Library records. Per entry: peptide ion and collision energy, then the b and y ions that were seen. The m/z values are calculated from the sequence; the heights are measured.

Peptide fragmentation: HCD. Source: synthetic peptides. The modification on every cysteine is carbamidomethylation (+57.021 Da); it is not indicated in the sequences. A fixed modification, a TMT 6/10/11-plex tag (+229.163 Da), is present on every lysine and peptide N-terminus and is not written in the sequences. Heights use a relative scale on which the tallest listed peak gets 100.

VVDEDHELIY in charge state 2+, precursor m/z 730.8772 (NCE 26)
- 295.165   1 <y2>
- 462.735   13 <b6++>
- 527.256   94 <b7++>
- 543.334   3 <b3>
- 583.798   100 <b8++>
- 640.340   34 <b9++>
- 672.377   2 <b4>
- 787.404   7 <b5>
- 924.462   2 <b6>
- 1053.505   2 <b7>

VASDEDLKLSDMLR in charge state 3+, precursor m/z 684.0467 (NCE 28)
- 175.119   19 <y1>
- 329.239   12 <b1>
- 400.276   5 <b2>
- 419.243   50 <y3>
- 487.308   2 <b3>
- 602.335   36 <b4>
- 602.868   100 <y8++>
- 621.302   3 <y5>
- 658.877   17 <b8++>
- 660.381   14 <y9++>
- 724.903   38 <y10++>
- 731.377   5 <b5>
- 734.387   5 <y6>
- 758.935   5 <b10++>
- 782.416   2 <y11++>
- 816.448   71 <b11++>
- 825.932   3 <y12++>
- 846.404   31 <b6>
- 861.451   18 <y13++>
- 881.969   10 <b12++>
- 938.511   18 <b13++>

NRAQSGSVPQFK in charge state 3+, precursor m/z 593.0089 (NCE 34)
- 250.661   3 <b2++>
- 262.176   1 <y2++>
- 286.179   1 <b3++>
- 326.205   5 <y3++>
- 350.209   3 <b4++>
- 374.731   96 <y4++>
- 376.276   26 <y1>
- 393.725   2 <b5++>
- 422.235   6 <b6++>
- 424.266   3 <y5++>
- 465.751   68 <b7++>
- 515.286   81 <b8++>
- 523.344   65 <y2>
- 563.812   9 <b9++>
- 571.351   3 <b3>
- 627.841   19 <b10++>
- 651.403   26 <y3>
- 699.410   1 <b4>
- 701.375   4 <b11++>
- 748.456   100 <y4>
- 786.442   1 <b5>
- 843.463   2 <b6>
- 847.524   2 <y5>
- 930.495   16 <b7>
- 1029.564   30 <b8>
- 1254.675   2 <b10>

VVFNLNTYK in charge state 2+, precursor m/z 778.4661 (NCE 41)
- 329.239   100 <b1>
- 376.276   34 <y1>
- 428.307   54 <b2>
- 539.339   23 <y2>
- 575.375   25 <b3>
- 640.387   16 <y3>
- 689.418   38 <b4>
- 754.430   17 <y4>
- 802.502   11 <b5>
- 867.514   7 <y5>
- 916.545   12 <b6>
- 981.557   9 <y6>
- 1017.593   3 <b7>
- 1128.625   6 <y7>
- 1227.693   6 <y8>

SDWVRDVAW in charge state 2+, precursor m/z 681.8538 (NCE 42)
- 205.097   28 <y1>
- 276.134   12 <y2>
- 317.202   12 <b1>
- 432.229   100 <b2>
- 437.243   14 <b5++>
- 494.756   53 <b6++>
- 544.290   8 <b7++>
- 579.809   4 <b8++>
- 618.308   81 <b3>
- 646.331   8 <y5>
- 717.377   34 <b4>
- 745.399   31 <y6>
- 873.478   1 <b5>
- 931.478   43 <y7>
- 988.505   4 <b6>
- 1046.505   4 <y8>

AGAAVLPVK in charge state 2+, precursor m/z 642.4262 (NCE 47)
- 301.207   18 <b1>
- 358.229   23 <b2>
- 376.276   42 <y1>
- 429.266   57 <b3>
- 475.344   7 <y2>
- 500.303   100 <b4>
- 572.397   45 <y3>
- 599.371   50 <b5>
- 685.481   8 <y4>
- 712.456   11 <b6>